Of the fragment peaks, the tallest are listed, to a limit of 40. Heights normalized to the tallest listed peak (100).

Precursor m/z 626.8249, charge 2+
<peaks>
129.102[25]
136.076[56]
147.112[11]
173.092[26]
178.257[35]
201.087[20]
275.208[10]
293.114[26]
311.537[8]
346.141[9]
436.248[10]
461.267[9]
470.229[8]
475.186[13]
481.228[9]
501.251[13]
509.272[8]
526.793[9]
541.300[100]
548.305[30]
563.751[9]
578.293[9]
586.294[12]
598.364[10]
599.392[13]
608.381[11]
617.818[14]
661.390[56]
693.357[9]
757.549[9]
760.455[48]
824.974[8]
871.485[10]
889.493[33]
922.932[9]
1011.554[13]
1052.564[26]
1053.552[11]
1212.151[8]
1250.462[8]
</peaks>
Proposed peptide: EAYEVLSDAKK
Conf.: 99%
Modifications: none; Elemental formula: C55H89N13O20; Calculated mass: 1251.6347 Da; Bond coverage: 8 of 10; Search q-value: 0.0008; Observed mass: 1251.635 Da; Order not shown by the fragments: E1-A2, D8-A9
Annotated peaks:
147.112 y1
275.208 y2
461.267 y4
548.305 y5
661.390 y6
760.455 y7
889.493 y8
1052.564 y9
526.793 y9++
201.087 b2
129.102 y1-H2O
871.485 y8-H2O
436.248 y8-H2O++
346.141 b3-H2O
475.186 b4-H2O
173.092 a2
617.818 parent-H2O++
293.114 YE internal
136.076 imm(Y)

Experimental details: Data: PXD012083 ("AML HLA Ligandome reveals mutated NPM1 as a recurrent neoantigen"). The sample is from Homo sapiens. Recorded for this sample: clinical group: acute myeloid leukemia; extract: HLA-bound peptides (immunoprecipitation). The peptides went into the measurement without being digested by a protease. Fragmentation = HCD.